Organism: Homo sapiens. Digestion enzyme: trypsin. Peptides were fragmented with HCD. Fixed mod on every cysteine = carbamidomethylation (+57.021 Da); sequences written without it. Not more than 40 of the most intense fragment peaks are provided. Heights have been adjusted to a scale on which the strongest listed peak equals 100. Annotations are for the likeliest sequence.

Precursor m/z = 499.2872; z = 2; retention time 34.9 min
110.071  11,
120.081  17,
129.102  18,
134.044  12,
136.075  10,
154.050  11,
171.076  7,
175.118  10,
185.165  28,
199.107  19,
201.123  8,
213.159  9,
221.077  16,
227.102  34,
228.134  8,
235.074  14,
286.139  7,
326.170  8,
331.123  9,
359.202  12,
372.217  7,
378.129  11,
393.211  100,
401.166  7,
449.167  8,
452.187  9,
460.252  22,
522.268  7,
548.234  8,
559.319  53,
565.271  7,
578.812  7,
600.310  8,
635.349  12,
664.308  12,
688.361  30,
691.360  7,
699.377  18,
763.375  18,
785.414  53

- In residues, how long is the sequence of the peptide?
  9 residues in total.

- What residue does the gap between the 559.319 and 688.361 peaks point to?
  Between the peaks lies a gap of 129.042, matching glutamate (E), for which the residue mass is 129.043.

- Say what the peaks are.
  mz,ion
175.118,y1
185.165,a2
199.107,internal TP
201.123,internal VT
213.159,b2
227.102,internal PE
286.139,internal TPS
326.170,internal PEV
359.202,y3
393.211,y7²⁺
460.252,y4
559.319,y5
688.361,y6
785.414,y7

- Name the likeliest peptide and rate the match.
  VLPEVTPSR [high]

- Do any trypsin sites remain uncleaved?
  It has none.

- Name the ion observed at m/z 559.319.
  What appears at m/z 559.319 is y5, namely the last 5 residues (VTPSR), charge 1+.

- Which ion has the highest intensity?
  The signal at m/z 393.211 is annotated y7²⁺: the last 7 residues (PEVTPSR), charge 2+.

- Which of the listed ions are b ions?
  b2.